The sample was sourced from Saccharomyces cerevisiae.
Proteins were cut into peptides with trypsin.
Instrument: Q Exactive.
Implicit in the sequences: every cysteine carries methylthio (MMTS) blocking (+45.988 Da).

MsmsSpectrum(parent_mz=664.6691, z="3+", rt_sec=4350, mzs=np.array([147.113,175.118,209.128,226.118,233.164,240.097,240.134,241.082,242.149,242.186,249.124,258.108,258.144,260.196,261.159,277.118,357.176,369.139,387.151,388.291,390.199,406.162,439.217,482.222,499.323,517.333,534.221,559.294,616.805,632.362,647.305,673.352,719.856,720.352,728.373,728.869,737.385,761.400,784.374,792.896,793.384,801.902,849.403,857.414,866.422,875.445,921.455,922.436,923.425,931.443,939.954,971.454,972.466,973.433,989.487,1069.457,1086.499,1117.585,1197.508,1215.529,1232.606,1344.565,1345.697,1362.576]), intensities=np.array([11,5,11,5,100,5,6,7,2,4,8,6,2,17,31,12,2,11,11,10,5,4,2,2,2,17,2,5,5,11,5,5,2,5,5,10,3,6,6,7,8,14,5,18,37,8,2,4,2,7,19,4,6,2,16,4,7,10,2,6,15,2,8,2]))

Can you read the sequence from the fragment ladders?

The neutral mass is 1990.985 Da for the 3+ precursor at m/z 664.6691.

Stepping through the y ions from the C-terminus, beginning from water plus a proton (19.018):
y1 147.113: +128.095 = K
y2 260.196: +113.083 = L/I
y3 388.291: +128.095 = K
y4 517.333: +129.042 = E
y5 632.362: +115.029 = D
y6 761.400: +129.038 = E
y7 875.445: +114.045 = N
y8 989.487: +114.042 = N
y9 1117.585: +128.098 = K
y10 1232.606: +115.021 = D
y11 1345.697: +113.091 = L/I
From the final y ion to the whole peptide (MH+): 646.30 = unidentified residues

Reading from the N-terminal end, the b series starts at a proton (1.007):
b2 261.159: +260.152 = a gap that fits F + L/I (order open)
b3 390.199: +129.040 = E
b5 647.305: +257.106 = a gap that fits A + W, or E + Q (order open)

Sequence with mass gaps: [260.152]E[257.106]LDKNNEDEKLK. Any L could be I.

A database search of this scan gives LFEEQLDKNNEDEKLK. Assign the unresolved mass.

260.152: LF, 260.152 by calculation
257.106: EQ, 257.101 by calculation
The peptide's calculated mass is 1990.985 Da.

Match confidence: 99%
Ion assignments: 147.113 = y1, 260.196 = y2, 388.291 = y3, 517.333 = y4, 632.362 = y5, 761.400 = y6, 875.445 = y7, 989.487 = y8, 1117.585 = y9, 559.294 = y9(2+), 1232.606 = y10, 616.805 = y10(2+), 1345.697 = y11, 673.352 = y11(2+), 737.385 = y12(2+), 801.902 = y13(2+), 866.422 = y14(2+), 939.954 = y15(2+), 261.159 = b2, 390.199 = b3, 647.305 = b5, 242.186 = y2-18, 499.323 = y4-18, 972.466 = y8-17, 728.373 = y12-18(2+), 728.869 = y12-17(2+), 792.896 = y13-18(2+), 793.384 = y13-17(2+), 931.443 = y15-17(2+), 857.414 = b7-18, 233.164 = a2, 240.097 = int(EQ-18), 240.134 = int(EK-18), 242.149 = int(QL), 249.124 = int(FE-28), 258.108 = int(EQ), 258.144 = int(EK), 277.118 = int(FE), 357.176 = int(QLD), 369.139 = int(EEQ-18), 387.151 = int(EEQ), 406.162 = int(FEE), 534.221 = int(FEEQ)